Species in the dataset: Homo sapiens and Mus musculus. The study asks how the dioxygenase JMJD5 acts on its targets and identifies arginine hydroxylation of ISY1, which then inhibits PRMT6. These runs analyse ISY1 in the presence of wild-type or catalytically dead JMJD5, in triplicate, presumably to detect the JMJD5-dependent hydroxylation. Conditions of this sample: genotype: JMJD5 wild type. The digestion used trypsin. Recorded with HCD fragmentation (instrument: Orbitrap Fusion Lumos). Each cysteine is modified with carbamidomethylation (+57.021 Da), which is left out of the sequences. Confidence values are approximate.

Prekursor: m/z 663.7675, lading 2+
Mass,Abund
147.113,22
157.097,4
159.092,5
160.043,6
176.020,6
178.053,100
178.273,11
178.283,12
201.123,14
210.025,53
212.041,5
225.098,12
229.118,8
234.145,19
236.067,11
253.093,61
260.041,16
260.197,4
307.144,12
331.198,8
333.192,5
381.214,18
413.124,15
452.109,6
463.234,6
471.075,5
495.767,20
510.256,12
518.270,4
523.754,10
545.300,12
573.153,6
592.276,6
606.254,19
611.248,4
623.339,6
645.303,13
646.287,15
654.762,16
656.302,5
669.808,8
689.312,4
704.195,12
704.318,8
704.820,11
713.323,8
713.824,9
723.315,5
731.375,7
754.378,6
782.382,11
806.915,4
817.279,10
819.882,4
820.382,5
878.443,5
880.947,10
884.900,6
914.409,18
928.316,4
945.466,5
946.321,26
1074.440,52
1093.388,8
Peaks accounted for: 147.113 -> y1 +K, 234.145 -> y2 +S, 381.214 -> y3 +F, 510.256 -> y4 +E, 623.339 -> y5 +L, 754.378 -> y6 +M, 914.409 -> y7 +C, 1074.440 -> y8 +C, 606.254 -> y9 2+ +H, 253.093 -> b2 +DH, 413.124 -> b3 +C, 573.153 -> b4 +C, 704.195 -> b5 +M, 817.279 -> b6 +L, 946.321 -> b7 +E, 1093.388 -> b8 +F, 928.316 -> b7-H2O, 225.098 -> a2, 654.762 -> parent-H2O 2+, 452.109 -> internal CCM
Hits:
  DHCCMLEFSK (confidence 99%)
Modified residues: only the fixed ones | Elemental formula: C54H83N15O18S3 | Calculated mass: 1325.5203 Da | Precursor mass error: +0.1 ppm | Explained intensity: 41% | Backbone bonds with an ion: 9 of 9 | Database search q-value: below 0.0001 | From protein: Folliculin-interacting protein 1 (FNIP1, Q8TF40) | Location: 862-871 | Order not fixed by the main ion series: none